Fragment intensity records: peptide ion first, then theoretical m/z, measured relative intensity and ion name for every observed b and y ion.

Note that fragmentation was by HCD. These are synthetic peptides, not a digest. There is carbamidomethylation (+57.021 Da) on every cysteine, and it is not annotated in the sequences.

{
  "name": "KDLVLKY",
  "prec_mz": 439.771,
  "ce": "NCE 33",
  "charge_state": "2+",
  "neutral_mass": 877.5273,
  "mz": [182.081,244.129,310.176,357.213,423.260,456.282,522.329,569.366,635.413,697.461,750.440],
  "intensity": [100.0,52.2,95.6,47.8,39.1,56.5,8.7,43.5,13.0,8.7,17.4],
  "label": ["y1","b2","y2","b3","y3","b4","y4","b5","y5","b6","y6"]
}

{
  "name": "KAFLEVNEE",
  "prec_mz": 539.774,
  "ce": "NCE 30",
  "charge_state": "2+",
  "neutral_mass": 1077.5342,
  "mz": [148.060,200.139,277.103,347.208,391.146,460.292,466.248,490.214,589.334,688.403,802.446,931.488],
  "intensity": [100.0,9.0,16.0,17.0,15.0,29.0,8.0,3.0,62.0,52.0,41.0,33.0],
  "label": ["y1","b2","y2","b3","y3","b4","b8(2+)","y4","b5","b6","b7","b8"]
}

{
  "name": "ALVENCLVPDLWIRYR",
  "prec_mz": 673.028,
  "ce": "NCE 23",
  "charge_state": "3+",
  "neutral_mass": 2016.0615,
  "mz": [185.128,284.197,413.239,453.769,527.282,559.809,609.343,665.885,687.313,745.900,800.397,802.922,867.443,899.466,906.531,916.977],
  "intensity": [51.6,24.7,9.7,7.5,6.5,43.0,28.0,38.7,4.3,29.0,2.1,66.7,100.0,5.4,1.1,72.0],
  "label": ["b2","b3","b4","y6(2+)","b5","y8(2+)","y9(2+)","y10(2+)","b6","y11(2+)","b7","y12(2+)","y13(2+)","b8","y6","y14(2+)"]
}

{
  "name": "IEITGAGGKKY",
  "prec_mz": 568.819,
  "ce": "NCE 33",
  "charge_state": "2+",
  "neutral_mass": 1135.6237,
  "mz": [182.081,243.134,310.176,340.690,356.218,391.214,438.271,447.756,457.266,495.293,512.277,552.314,585.324,623.351,680.373,781.420,894.504,1023.547],
  "intensity": [4.0,100.0,9.0,3.0,7.0,8.0,4.0,13.0,4.0,4.0,7.0,11.0,6.0,7.0,35.0,55.0,43.0,15.0],
  "label": ["y1","b2","y2","y7(2+)","b3","y8(2+)","y3","y9(2+)","b4","y4","y10(2+)","y5","b6","y6","y7","y8","y9","y10"]
}